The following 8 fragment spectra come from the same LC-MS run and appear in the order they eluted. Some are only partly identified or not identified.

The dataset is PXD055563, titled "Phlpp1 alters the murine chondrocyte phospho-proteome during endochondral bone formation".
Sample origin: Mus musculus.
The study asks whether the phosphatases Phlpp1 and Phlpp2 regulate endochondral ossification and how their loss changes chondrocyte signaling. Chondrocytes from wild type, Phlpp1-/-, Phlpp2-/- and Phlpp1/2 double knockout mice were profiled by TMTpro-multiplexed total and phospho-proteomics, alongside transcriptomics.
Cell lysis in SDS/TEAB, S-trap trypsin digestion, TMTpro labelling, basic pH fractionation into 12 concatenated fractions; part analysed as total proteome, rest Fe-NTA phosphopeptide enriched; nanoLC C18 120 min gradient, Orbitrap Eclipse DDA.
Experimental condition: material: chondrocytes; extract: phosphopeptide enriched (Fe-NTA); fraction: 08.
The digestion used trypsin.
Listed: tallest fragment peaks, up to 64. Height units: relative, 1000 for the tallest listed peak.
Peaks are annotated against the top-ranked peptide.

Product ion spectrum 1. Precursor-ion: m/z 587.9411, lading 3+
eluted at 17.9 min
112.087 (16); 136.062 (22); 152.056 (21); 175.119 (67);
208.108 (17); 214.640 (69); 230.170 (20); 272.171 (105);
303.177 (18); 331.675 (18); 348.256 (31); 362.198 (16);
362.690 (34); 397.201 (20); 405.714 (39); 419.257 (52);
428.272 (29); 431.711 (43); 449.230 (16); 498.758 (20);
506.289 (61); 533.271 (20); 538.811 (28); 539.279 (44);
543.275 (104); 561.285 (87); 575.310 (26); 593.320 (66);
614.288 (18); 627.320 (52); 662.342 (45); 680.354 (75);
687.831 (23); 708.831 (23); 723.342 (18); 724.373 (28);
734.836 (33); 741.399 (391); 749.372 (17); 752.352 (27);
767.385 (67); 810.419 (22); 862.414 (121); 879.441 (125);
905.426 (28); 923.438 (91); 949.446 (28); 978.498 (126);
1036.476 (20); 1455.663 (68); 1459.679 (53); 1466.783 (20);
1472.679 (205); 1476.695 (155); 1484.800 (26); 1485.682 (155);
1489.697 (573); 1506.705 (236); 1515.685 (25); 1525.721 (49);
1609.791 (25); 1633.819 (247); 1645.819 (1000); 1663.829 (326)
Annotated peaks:
| m/z | ion |
|---|---|
| 175.119 | y1 +R |
| 272.171 | y2 +P |
| 428.272 | y3 +R |
| 214.640 | y3(2+) |
| 741.399 | y6 +PSE |
| 419.257 | b1 +[TMTpro]-N |
| 506.289 | b2 +S |
| 593.320 | b3 +S |
| 680.354 | b4 +S |
| 767.385 | b5 +S |
| 627.320 | y5-NH3 |
| 724.373 | y6-NH3 |
| 362.198 | y6-H2O(2+) |
| 362.690 | y6-NH3(2+) |
| 810.419 | y7-H3PO4 |
| 405.714 | y7-H3PO4(2+) |
| 449.230 | y8-H3PO4(2+) |
| 575.310 | b3-H2O |
| 662.342 | b4-H2O |
| 749.372 | b5-H2O |
| 923.438 | b7-H3PO4 |
| 112.087 | immonium R-NH3 |
Rank 1: [TMTpro]-NSSSSSS[Phospho]PSERPR, 99%
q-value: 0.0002 | From protein: Echinoderm microtubule-associated protein-like 3 (Eml3, Q8VC03) | Location: 156-168

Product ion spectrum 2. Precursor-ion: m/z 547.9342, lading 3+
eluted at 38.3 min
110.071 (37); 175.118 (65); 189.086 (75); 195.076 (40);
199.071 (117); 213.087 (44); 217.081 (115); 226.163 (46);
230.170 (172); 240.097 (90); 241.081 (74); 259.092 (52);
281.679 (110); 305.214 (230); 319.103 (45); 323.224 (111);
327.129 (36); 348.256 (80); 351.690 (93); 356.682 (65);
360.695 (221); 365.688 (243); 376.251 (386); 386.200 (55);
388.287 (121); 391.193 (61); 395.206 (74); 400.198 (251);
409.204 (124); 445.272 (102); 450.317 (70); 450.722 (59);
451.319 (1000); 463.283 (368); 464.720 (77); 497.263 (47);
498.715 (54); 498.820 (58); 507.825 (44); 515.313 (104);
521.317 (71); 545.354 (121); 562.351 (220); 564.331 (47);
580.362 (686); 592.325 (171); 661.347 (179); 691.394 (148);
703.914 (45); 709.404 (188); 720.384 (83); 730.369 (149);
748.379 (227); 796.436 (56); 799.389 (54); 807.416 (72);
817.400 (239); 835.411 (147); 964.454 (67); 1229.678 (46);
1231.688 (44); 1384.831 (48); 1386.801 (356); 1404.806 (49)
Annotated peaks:
| m/z | ion |
|---|---|
| 451.319 | y1 +K[TMTpro] |
| 226.163 | y1(2+) |
| 580.362 | y2 +E |
| 709.404 | y3 +E |
| 796.436 | y4 +S |
| 376.251 | b1 +[TMTpro]-A |
| 463.283 | b2 +S |
| 592.325 | b3 +E |
| 562.351 | y2-H2O |
| 281.679 | y2-H2O(2+) |
| 691.394 | y3-H2O |
| 445.272 | b2-H2O |
| 661.347 | b4-H3PO4 |
| 748.379 | b5-H3PO4 |
| 835.411 | b6-H3PO4 |
| 964.454 | b7-H3PO4 |
| 348.256 | a1 |
| 564.331 | a3 |
| 189.086 | int(SE-CO) |
| 199.071 | int(SE-H2O) |
| 217.081 | int(SE) |
| 241.081 | int(EE-H2O) |
| 259.092 | int(EE) |
| 305.214 | whole tag |
Rank 1: [TMTpro]-ASES[Phospho]SSEEK[TMTpro], 70% or [TMTpro]-ASESS[Phospho]SEEK[TMTpro], 25%
Too few site-determining ions to place the modification firmly.
From protein: Protein SON (Son, Q9QX47) | Location: 1804-1812

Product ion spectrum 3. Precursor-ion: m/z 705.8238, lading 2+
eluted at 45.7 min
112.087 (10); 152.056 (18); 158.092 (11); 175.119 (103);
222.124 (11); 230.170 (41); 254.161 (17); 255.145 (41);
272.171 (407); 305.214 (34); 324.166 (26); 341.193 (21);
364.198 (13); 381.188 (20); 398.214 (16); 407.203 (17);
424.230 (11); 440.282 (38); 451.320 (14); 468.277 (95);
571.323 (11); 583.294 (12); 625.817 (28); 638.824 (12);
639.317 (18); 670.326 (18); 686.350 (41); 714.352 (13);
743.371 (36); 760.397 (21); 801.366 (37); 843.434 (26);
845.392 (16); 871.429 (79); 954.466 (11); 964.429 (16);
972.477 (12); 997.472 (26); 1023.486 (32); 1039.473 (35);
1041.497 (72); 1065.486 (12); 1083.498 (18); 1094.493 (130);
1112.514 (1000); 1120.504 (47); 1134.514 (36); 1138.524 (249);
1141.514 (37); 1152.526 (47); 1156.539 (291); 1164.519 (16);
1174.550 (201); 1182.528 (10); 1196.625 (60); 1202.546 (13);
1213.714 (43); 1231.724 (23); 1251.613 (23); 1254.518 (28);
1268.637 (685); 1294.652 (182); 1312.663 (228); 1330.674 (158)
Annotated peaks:
| m/z | ion |
|---|---|
| 175.119 | y1 +R |
| 272.171 | y2 +P |
| 468.277 | b1 +[TMTpro]-Y |
| 686.350 | b3 +MS |
| 743.371 | b4 +G |
| 871.429 | b5 +Q |
| 972.477 | b6 +T |
| 158.092 | y1-NH3 |
| 254.161 | y2-H2O |
| 255.145 | y2-NH3 |
| 341.193 | y3-H3PO4 |
| 714.352 | y7-H3PO4 |
| 845.392 | y8-H3PO4 |
| 954.466 | b6-H2O |
| 1041.497 | b7-H3PO4 |
| 440.282 | a1 |
| 571.323 | a2 |
| 843.434 | a5 |
| 112.087 | immonium R-NH3 |
| 305.214 | whole tag |
Rank 1: [TMTpro]-YMSGQTS[Phospho]PR, 99%
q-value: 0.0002 | From protein: Rab5 GDP/GTP exchange factor (Rabgef1, Q9JM13) | Location: 384-392

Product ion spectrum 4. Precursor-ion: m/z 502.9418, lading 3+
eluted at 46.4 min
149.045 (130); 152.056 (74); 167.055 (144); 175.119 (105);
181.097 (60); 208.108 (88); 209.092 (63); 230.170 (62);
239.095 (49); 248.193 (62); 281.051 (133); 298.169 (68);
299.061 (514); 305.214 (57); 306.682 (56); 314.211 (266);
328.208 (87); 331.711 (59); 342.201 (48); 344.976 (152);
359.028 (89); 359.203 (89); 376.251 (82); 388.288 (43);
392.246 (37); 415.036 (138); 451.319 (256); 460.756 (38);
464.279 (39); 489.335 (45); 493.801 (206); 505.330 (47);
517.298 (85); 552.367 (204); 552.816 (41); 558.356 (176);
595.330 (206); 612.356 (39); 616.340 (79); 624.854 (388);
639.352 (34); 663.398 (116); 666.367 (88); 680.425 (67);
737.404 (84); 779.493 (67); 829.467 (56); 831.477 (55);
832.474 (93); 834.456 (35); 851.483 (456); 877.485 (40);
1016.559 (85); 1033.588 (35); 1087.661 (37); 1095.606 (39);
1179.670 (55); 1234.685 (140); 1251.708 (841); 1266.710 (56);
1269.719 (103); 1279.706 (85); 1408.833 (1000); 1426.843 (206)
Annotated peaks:
| m/z | ion |
|---|---|
| 175.119 | y1 +R |
| 359.203 | y3 +PS |
| 612.356 | y5 +PR |
| 306.682 | y5(2+) |
| 342.201 | y6(2+) +A |
| 851.483 | y8 +PA |
| 376.251 | b1 +[TMTpro]-A |
| 489.335 | b2 +L |
| 595.330 | y5-NH3 |
| 298.169 | y5-NH3(2+) |
| 666.367 | y6-NH3 |
| 737.404 | y7-NH3 |
| 834.456 | y8-NH3 |
| 460.756 | y9-H3PO4(2+) |
| 1033.588 | y10-H3PO4 |
| 517.298 | y10-H3PO4(2+) |
| 558.356 | b3-H3PO4 |
| 305.214 | whole tag |
Rank 1: [TMTpro]-ALS[Phospho]PAAPRPSR, 99%
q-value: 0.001 | From protein: GAS2-like protein 1 (Gas2l1, Q8JZP9) | Location: 480-490

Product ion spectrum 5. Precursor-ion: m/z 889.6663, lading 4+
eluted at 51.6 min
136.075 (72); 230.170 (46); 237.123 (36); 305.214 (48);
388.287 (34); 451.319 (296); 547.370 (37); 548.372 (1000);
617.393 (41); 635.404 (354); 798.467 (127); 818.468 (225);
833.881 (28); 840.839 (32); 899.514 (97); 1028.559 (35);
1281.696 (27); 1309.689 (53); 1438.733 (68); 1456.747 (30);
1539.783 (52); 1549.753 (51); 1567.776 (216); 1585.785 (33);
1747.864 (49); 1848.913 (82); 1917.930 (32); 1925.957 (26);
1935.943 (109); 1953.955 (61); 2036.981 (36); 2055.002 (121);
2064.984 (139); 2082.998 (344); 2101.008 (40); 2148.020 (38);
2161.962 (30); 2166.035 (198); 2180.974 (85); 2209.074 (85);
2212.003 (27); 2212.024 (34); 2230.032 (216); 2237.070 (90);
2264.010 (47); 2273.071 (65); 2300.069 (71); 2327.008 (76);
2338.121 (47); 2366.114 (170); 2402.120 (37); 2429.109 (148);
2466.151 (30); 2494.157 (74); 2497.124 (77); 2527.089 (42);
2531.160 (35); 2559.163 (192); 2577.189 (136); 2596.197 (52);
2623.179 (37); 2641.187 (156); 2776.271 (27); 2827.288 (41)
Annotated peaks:
| m/z | ion |
|---|---|
| 451.319 | y1 +K[TMTpro] |
| 548.372 | y2 +P |
| 635.404 | y3 +S |
| 798.467 | y4 +Y |
| 899.514 | y5 +T |
| 1028.559 | y6 +E |
| 818.468 | b4 |
| 2180.974 | b15 |
| 617.393 | y3-H2O |
| 1309.689 | b8-H3PO4 |
| 1438.733 | b9-H3PO4 |
| 1567.776 | b10-H3PO4 |
| 1953.955 | b14-H3PO4 |
| 2082.998 | b15-H3PO4 |
| 2230.032 | b16-H3PO4 |
| 2264.010 | b16-CH4SO |
| 2559.163 | b19-H3PO4 |
| 136.075 | immonium Y |
| 305.214 | whole tag |
Rank 1: [TMTpro]-IERDS[Phospho]REHEEPTTSEM[Oxidation]AEETYSPK[TMTpro], 90%
From protein: Insulin-like growth factor-binding protein 5 (Igfbp5, Q07079) | Location: 111-134

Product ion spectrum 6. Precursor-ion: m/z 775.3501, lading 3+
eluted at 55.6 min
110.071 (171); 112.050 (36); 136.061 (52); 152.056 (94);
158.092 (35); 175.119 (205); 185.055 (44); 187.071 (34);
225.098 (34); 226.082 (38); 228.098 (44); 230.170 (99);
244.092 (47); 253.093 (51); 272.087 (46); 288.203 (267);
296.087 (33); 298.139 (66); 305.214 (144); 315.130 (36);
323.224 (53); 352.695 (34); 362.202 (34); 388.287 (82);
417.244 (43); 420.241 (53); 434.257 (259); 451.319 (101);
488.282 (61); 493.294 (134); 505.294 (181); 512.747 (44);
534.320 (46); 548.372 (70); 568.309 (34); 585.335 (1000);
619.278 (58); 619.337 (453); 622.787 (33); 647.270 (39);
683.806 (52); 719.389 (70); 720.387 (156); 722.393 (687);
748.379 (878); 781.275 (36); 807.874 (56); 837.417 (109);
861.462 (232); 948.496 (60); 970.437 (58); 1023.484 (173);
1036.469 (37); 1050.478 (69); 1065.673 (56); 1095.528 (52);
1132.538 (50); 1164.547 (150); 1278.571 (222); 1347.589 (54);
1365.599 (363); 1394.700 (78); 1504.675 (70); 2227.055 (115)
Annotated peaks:
| m/z | ion |
|---|---|
| 175.119 | y1 +R |
| 288.203 | y2 +L |
| 417.244 | y3 +E |
| 488.282 | y4 +A |
| 585.335 | y5 +P |
| 722.393 | y6 +H |
| 837.417 | y7 +D |
| 1023.484 | y9 +GE |
| 434.257 | b1 +[TMTpro]-E |
| 505.294 | b2 +A |
| 619.337 | b3 +N |
| 748.379 | b4 +E |
| 861.462 | b5 +L |
| 948.496 | b6 +S |
| 158.092 | y1-NH3 |
| 568.309 | y5-NH3 |
| 352.695 | y6-H2O(2+) |
| 1278.571 | y12-H3PO4 |
| 1365.599 | y13-H3PO4 |
| 1132.538 | b8-H3PO4 |
| 1504.675 | b12-H3PO4 |
| 720.387 | a4 |
| 187.071 | int(GE) |
| 225.098 | int(DH-CO) |
| 226.082 | int(NE-H2O) |
| 244.092 | int(NE) |
| 253.093 | int(DH) |
| 298.139 | int(PAE) |
| 315.130 | int(ANE) |
| 110.071 | immonium H |
| 305.214 | whole tag |
Rank 1: [TMTpro]-EANELSDS[Phospho]AGEDHPAELR, 98%
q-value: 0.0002 | From protein: ATPase MORC2A (Morc2a, Q69ZX6) | Location: 770-787

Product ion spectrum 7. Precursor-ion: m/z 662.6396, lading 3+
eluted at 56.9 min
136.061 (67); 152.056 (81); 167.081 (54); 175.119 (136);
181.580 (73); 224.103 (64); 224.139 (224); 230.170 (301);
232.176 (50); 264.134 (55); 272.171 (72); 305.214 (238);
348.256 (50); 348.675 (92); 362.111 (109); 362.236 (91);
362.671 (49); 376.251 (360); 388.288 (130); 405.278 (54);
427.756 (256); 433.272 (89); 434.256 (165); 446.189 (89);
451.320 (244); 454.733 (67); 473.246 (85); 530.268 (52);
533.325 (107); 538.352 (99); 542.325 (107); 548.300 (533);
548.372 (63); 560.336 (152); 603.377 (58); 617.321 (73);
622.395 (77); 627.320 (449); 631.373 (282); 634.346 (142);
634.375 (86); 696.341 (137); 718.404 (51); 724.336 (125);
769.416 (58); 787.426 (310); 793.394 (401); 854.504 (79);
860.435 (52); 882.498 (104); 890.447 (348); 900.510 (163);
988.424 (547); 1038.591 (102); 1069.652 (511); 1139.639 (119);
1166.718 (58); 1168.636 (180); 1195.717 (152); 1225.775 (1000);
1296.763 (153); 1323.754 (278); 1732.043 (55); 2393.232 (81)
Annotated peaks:
| m/z | ion |
|---|---|
| 175.119 | y1 +R |
| 473.246 | y4 +PNS |
| 530.268 | y5 +G |
| 627.320 | y6 +P |
| 446.189 | y8(2+) +PS[Phospho] |
| 988.424 | y9 +P |
| 376.251 | b1 +[TMTpro]-A |
| 560.336 | b3 +PS |
| 631.373 | b4 +A |
| 718.404 | b5 +S |
| 696.341 | y7-H3PO4 |
| 348.675 | y7-H3PO4(2+) |
| 793.394 | y8-H3PO4 |
| 890.447 | y9-H3PO4 |
| 542.325 | b3-H2O |
| 787.426 | b6-H3PO4 |
| 900.510 | b7-H3PO4 |
| 348.256 | a1 |
| 603.377 | a4 |
| 362.111 | int(PPS[Phospho]) |
| 305.214 | whole tag |
Rank 1: [TMTpro]-APSASS[Phospho]LPPS[Phospho]PGPNSR, 95%
From protein: BTB/POZ domain-containing protein 9 (Btbd9, Q8C726) | Location: 590-605

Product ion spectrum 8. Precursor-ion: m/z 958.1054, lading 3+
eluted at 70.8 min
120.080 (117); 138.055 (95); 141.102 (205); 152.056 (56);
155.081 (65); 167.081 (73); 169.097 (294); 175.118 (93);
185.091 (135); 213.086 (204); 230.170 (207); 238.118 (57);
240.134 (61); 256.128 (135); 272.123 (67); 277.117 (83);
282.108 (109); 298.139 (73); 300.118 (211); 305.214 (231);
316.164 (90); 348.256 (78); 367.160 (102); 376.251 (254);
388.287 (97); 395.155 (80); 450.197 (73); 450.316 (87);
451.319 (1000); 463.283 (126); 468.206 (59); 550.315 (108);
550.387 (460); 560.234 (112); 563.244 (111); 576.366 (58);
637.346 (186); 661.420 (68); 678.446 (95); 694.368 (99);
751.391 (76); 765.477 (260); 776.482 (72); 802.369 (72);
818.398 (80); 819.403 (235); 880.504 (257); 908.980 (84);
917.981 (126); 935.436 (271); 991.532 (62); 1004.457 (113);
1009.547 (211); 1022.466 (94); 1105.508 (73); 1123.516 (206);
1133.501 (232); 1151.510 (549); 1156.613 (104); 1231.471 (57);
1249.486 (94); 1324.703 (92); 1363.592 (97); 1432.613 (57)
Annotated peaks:
| m/z | ion |
|---|---|
| 451.319 | y1 +K[TMTpro] |
| 550.387 | y2 +V |
| 678.446 | y3 +Q |
| 765.477 | y4 +S |
| 880.504 | y5 +D |
| 1009.547 | y6 +E |
| 1156.613 | y7 +F |
| 1324.703 | y9 +PA |
| 376.251 | b1 +[TMTpro]-A |
| 463.283 | b2 +S |
| 550.315 | b3 +S |
| 637.346 | b4 +S |
| 694.368 | b5 +G |
| 751.391 | b6 +G |
| 1249.486 | b10 |
| 661.420 | y3-NH3 |
| 991.532 | y6-H2O |
| 935.436 | b8-H3PO4 |
| 1022.466 | b9-H3PO4 |
| 1151.510 | b10-H3PO4 |
| 1231.471 | b10-H2O |
| 1363.592 | b12-H3PO4 |
| 348.256 | a1 |
| 141.102 | int(PA-CO) |
| 167.081 | int(SP-H2O) |
| 169.097 | int(PA) |
| 185.091 | int(SP) |
| 213.086 | int(PD) |
| 238.118 | int(SPA-H2O) |
| 256.128 | int(SPA) |
| 277.117 | int(FE) |
| 282.108 | int(PDS-H2O) |
| 300.118 | int(PDS) |
| 316.164 | int(PAF) |
| 468.206 | int(PDSPA) |
| 560.234 | int(PAFED) |
| 120.080 | immonium F |
| 305.214 | whole tag |
Rank 1: [TMTpro]-ASSSGGS[Phospho]DSEPDSPAFEDSQVK[TMTpro], 90% or [TMTpro]-ASSSGGSDS[Phospho]EPDSPAFEDSQVK[TMTpro], 10%
Too few site-determining ions to place the modification firmly.
From protein: Sterol regulatory element-binding protein 1 (Srebf1, Q9WTN3) | Location: 440-461